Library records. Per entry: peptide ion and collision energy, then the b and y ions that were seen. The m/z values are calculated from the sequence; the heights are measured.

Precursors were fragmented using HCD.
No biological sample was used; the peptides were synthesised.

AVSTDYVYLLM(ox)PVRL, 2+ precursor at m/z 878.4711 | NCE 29
171.113	35	b2
258.145	12	b3
288.203	24	y2
359.193	2	b4
387.271	2	y3
474.219	16	b5
484.324	100	y4
510.799	1	y8 2+
631.360	58	y5
637.283	25	b6
736.351	10	b7
744.444	49	y6
857.528	40	y7
899.415	4	b8
1012.499	4	b9
1020.591	93	y8
1119.659	38	y9
1125.583	2	b10
1272.618	1	b11
1282.723	19	y10
1397.750	13	y11
1498.797	6	y12
1585.829	13	y13

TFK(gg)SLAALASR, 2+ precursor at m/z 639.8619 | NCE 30
175.119	3	y1
249.123	9	b2
262.151	7	y2
333.188	13	y3
446.272	11	y4
491.261	41	b3
515.804	60	y9 2+
517.309	22	y5
578.293	5	b4
588.346	39	y6
589.338	22	y10 2+
691.377	5	b5
701.430	31	y7
762.414	4	b6
788.462	100	y8
833.452	2	b7
946.536	2	b8
1017.573	1	b9
1030.600	36	y9

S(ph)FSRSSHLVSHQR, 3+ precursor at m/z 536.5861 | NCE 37
175.119	17	y1
220.622	4	y3 2+
264.138	6	y4 2+
303.178	9	y2
313.672	4	y5 2+
370.214	4	y6 2+
435.169	8	b7 2+
440.236	15	y3
491.711	2	b8 2+
527.268	100	y4
603.826	2	y10 2+
626.337	100	y5
647.342	8	y11 2+
732.271	4	b6
739.421	39	y6
869.330	6	b7

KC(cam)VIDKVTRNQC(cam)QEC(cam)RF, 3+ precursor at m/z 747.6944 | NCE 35
166.086	6	y1
289.133	20	b2
388.201	11	b3
482.218	24	y3
501.285	3	b4
616.312	9	b5
649.280	4	y9 2+
699.804	9	y10 2+
739.319	7	y5
749.338	24	y11 2+
813.385	100	y12 2+
870.899	58	y13 2+
899.350	5	y6
927.441	77	y14 2+
976.975	93	y15 2+
1056.990	91	y16 2+
1141.451	4	y8

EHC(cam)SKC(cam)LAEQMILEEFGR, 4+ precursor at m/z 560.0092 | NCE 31
175.119	7	y1
232.140	14	y2
267.109	10	b2
375.693	3	y6 2+
379.209	29	y3
427.139	4	b3
458.194	1	b7 2+
493.713	5	b8 2+
508.251	45	y4
514.171	1	b4
558.234	12	b9 2+
620.276	4	b15 3+
622.263	45	b10 2+
637.294	81	y5
642.266	4	b5
687.784	34	b11 2+
744.326	7	b12 2+
750.378	100	y6
863.462	12	y7
915.381	2	b7
986.418	3	b8
1115.461	2	b9

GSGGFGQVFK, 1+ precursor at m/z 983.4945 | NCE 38
145.061	10	b2
147.113	48	y1
202.082	18	b3
259.104	41	b4
294.181	100	y2
393.250	32	y3
406.172	51	b5
463.194	18	b6
521.308	7	y4
578.330	22	y5
591.252	16	b7
690.321	5	b8
725.398	4	y6
839.441	4	y8

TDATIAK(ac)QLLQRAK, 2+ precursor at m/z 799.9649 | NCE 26
147.113	7	y1
217.082	10	b2
218.150	3	y2
288.119	14	b3
374.251	24	y3
389.167	31	b4
502.251	7	b5
502.310	26	y4
513.825	3	y8 2+
549.343	13	y9 2+
573.288	9	b6
605.885	20	y10 2+
615.394	33	y5
656.409	23	y11 2+
691.394	16	b12 2+
691.928	87	y12 2+
726.912	6	b13 2+
728.478	22	y6
743.393	8	b7
749.441	6	y13 2+
856.536	40	y7
871.452	8	b8
984.536	12	b9
1026.642	45	y8
1097.679	100	y9
1210.763	23	y10
1225.679	2	b11
1311.811	6	y11
1381.780	8	b12
1452.817	8	b13

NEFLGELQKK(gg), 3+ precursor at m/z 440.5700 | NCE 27
244.093	47	b2
261.156	47	y1
315.700	12	y4 2+
389.251	88	y2
391.161	68	b3
408.732	43	y6 2+
465.274	42	y7 2+
504.245	32	b4
517.309	70	y3
561.267	11	b5
603.330	33	y9 2+
630.393	55	y4
690.309	14	b6
759.436	26	y5
816.457	100	y6
929.541	13	y7

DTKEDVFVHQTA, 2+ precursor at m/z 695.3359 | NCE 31
191.103	10	y2
217.082	10	b2
319.161	25	y3
345.177	9	b3
456.220	100	y4
474.219	42	b4
536.259	43	b9 2+
555.289	23	y5
587.299	46	y10 2+
589.246	22	b5
600.288	67	b10 2+
637.822	50	y11 2+
650.812	40	b11 2+
688.315	24	b6
702.357	40	y6
835.383	20	b7
916.452	37	y8
934.452	34	b8
1045.495	46	y9
1071.510	33	b9

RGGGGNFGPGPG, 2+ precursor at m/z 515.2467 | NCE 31
173.092	100	y2
230.114	12	y3
323.656	7	b7 2+
327.166	63	y4
328.173	8	b4
352.167	17	b8 2+
384.188	17	y5
385.194	4	b5
400.694	4	b9 2+
429.204	3	b10 2+
499.237	15	b6
531.256	3	y6
646.306	20	b7
703.327	100	b8
800.380	1	b9
857.401	68	b10

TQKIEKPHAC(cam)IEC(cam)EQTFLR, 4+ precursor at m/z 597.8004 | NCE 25
175.119	9	y1
218.139	1	y3 2+
230.114	13	b2
268.663	5	y4 2+
288.203	13	y2
332.692	6	y5 2+
358.208	3	b3
398.541	4	b10 3+
435.271	38	y3
436.236	1	b11 3+
471.293	4	b4
477.229	6	y7 2+
479.250	27	b12 3+
532.594	18	b13 3+
536.319	86	y4
575.608	19	b14 3+
597.308	73	b10 2+
598.292	32	y9 2+
600.335	3	b5
618.294	11	b15 3+
639.970	2	y15 3+
651.977	12	b16 3+
653.850	32	b11 2+
664.378	48	y5
718.372	100	b12 2+
728.430	2	b6
793.420	15	y6
798.387	51	b13 2+
862.908	42	b14 2+
926.938	12	b15 2+
953.451	8	y7

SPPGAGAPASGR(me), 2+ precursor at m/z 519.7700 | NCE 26
185.092	34	b2
282.145	4	b3
339.166	3	b4
410.203	9	b5
427.728	46	y10 2+
467.225	2	b6
476.254	46	y11 2+
501.278	19	y5
538.262	7	b7
572.315	3	y6
629.337	19	y7
700.374	5	y8
757.395	16	y9
854.448	100	y10

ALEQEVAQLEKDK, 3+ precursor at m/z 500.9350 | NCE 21
185.128	15	b2
314.171	2	b3
416.232	2	y7 2+
465.766	2	y8 2+
530.288	6	y9 2+
594.317	17	y10 2+
658.838	100	y11 2+
715.380	9	y12 2+